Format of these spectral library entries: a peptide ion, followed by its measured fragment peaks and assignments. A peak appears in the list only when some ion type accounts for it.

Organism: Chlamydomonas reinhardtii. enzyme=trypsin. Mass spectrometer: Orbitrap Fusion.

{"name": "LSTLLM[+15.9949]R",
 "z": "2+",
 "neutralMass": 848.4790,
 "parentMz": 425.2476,
 "peaks": [[86.097,100,"immonium L/I"],[173.129,17,"a2+"],[585.371,14,"y5-CH4SO+"],[672.401,11,"y6-CH4SO+"],[435.240,10,"y3+"],[74.061,8,"immonium T"],[371.240,7,"y3-CH4SO+"],[175.119,7,"y1+"],[484.323,6,"y4-CH4SO+"],[201.123,6,"b2+"],[649.368,5,"y5+"],[187.144,3,"internal TL-CO"],[284.159,3,"b3-H2O+"],[548.323,3,"y4+"],[322.156,3,"y2+"],[197.128,3,"internal TL-H2O"],[215.138,2,"internal TL"]]}
Confidence: 0.99

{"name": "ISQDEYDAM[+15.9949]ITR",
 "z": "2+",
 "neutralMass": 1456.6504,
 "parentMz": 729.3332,
 "peaks": [[722.347,100,"y6+"],[1129.470,98,"y9+"],[607.320,86,"y5+"],[885.407,86,"y7+"],[101.071,85,"immonium Q"],[1065.474,67,"y9-CH4SO+"],[821.417,64,"y7-CH4SO+"],[950.453,60,"y8-CH4SO+"],[1014.454,39,"y8+"],[175.119,34,"y1+"],[136.075,32,"immonium Y"],[216.097,31,"internal SQ"],[658.349,28,"y6-CH4SO+"],[620.268,27,"y10-H2O++"],[173.128,23,"a2+"],[331.124,22,"internal SQD"]]}
Confidence: 0.99

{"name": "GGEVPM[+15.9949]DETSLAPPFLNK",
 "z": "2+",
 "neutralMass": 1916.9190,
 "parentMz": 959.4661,
 "peaks": [[715.412,100,"y6+"],[244.092,31,"b3+"],[786.449,17,"y7+"],[788.384,13,"y14++"],[489.164,13,"internal PM[+15.9949]DE"],[1575.773,11,"y14+"],[360.122,10,"internal PM[+15.9949]D"],[1511.774,10,"y14-CH4SO+"],[261.155,9,"y2+"],[618.360,8,"y5+"],[986.562,8,"y9+"],[1087.618,7,"y10+"],[698.393,7,"y6-NH3+"],[1331.681,7,"y12+"],[590.211,6,"internal PM[+15.9949]DET"],[315.165,6,"a4+"],[374.239,6,"y3+"],[455.264,5,"internal PPFL"],[569.307,4,"internal PPFLN"],[899.539,4,"y8+"],[756.392,4,"y14-CH4SO++"],[342.182,3,"internal PPF"],[343.158,3,"b4+"],[1203.525,3,"b12+"],[216.097,3,"a3+"],[1216.661,3,"y11+"],[229.117,3,"internal EV"],[147.112,3,"y1+"],[521.307,2,"y4+"],[779.885,2,"y14-NH3++"],[677.242,2,"internal PM[+15.9949]DETS"],[1478.719,2,"y13+"]]}
Confidence: 0.99